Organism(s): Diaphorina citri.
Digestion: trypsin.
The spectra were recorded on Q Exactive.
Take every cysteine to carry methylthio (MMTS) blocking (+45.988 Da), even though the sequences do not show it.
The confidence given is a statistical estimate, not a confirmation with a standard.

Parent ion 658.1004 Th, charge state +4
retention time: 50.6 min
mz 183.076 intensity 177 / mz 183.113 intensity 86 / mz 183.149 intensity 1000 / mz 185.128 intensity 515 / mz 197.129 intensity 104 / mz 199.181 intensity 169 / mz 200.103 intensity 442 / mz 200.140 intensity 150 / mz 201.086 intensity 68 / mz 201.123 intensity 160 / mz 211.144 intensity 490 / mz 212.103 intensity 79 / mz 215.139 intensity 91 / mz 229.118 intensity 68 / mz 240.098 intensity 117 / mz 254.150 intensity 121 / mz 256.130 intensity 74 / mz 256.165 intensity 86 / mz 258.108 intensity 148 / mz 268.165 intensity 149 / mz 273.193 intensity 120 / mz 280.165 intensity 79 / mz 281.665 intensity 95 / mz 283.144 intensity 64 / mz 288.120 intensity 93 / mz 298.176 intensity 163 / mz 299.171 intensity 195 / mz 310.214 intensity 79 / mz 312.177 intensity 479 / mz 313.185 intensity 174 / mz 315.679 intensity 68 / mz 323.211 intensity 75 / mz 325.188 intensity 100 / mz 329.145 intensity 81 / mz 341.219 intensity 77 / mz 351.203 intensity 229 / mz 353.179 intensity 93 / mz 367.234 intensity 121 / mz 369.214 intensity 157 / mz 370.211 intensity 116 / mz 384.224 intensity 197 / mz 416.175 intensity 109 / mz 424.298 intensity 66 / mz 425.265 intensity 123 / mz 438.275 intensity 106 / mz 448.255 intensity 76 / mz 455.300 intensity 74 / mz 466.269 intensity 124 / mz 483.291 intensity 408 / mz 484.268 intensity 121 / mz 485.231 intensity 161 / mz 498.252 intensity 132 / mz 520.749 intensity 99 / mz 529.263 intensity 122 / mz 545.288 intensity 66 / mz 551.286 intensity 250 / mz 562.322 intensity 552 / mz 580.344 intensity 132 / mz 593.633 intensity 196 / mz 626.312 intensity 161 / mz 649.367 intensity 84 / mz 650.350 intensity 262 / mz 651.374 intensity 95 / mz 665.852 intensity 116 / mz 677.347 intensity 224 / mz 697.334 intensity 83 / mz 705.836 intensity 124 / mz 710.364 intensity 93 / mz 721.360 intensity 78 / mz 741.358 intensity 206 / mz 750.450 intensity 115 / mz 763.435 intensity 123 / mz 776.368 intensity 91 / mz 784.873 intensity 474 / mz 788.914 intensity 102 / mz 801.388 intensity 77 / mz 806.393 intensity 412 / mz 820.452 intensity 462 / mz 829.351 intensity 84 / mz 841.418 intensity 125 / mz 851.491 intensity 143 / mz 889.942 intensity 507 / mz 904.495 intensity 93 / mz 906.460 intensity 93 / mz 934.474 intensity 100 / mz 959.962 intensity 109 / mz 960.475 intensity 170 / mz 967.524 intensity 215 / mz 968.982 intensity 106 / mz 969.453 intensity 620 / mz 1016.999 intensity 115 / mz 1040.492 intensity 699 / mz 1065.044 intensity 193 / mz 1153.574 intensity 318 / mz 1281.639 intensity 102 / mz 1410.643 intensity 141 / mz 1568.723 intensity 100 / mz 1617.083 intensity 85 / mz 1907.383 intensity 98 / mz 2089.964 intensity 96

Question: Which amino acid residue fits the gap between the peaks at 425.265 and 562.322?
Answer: Observed difference: 137.057. Matching residue: histidine (H). Residue mass: 137.059.

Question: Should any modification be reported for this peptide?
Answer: No reportable modification.

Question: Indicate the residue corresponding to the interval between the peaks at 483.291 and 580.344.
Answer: The residue matching the gap of 97.053 is proline (P), residue mass 97.053.

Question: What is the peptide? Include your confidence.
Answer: ALAQVPIGTPISAEQLAYEDHIHR (prob. 99%)

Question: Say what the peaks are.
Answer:
183.08 → internal-AE-H2O
183.11 → internal-IS-H2O
183.15 → internal-PI-CO
185.13 → b2
197.13 → internal-VP
200.10 → internal-AQ
201.09 → internal-AE
201.12 → internal-IS
211.14 → internal-PI
240.10 → internal-EQ-H2O
256.13 → internal-GTP
256.17 → b3
258.11 → internal-EQ
268.17 → internal-PIG
280.17 → internal-PIS-H2O
281.67 → y4^2+
288.12 → internal-SAE
298.18 → internal-PIS
299.17 → internal-AQV
310.21 → internal-VPI
312.18 → y2
313.19 → internal-LAQ
325.19 → internal-QVP
329.15 → internal-AEQ
367.23 → internal-VPIG
369.21 → internal-PIGT
384.22 → b4
416.18 → internal-SAEQ
425.27 → y3
455.30 → a5
466.27 → b5-NH3
483.29 → b5
485.23 → y7^2+
498.25 → internal-PISAE
520.75 → y8^2+
545.29 → y4-NH3
562.32 → y4
580.34 → b6
593.63 → y15^3+
626.31 → internal-PISAEQ
677.35 → y5
697.33 → y11-NH3^2+
705.84 → y11^2+
741.36 → y12^2+
750.45 → b8
776.37 → y13-NH3^2+
784.87 → y13^2+
806.39 → y6
841.42 → y14^2+
851.49 → b9
889.94 → y15^2+
959.96 → y17-H2O^2+
960.48 → y17-NH3^2+
968.98 → y17^2+
969.45 → y7
1017.00 → y18-NH3^2+
1040.49 → y8
1065.04 → y19-H2O^2+
1153.57 → y9
1281.64 → y10
1568.72 → y13

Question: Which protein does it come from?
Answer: glycogenin glucosyltransferase (LOC103518349, A0A3Q0JG04), residues 324 to 347; number of other genes with the same peptide: 1.

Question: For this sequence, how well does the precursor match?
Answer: theoretical_mz=658.0988; error=+2.5 ppm.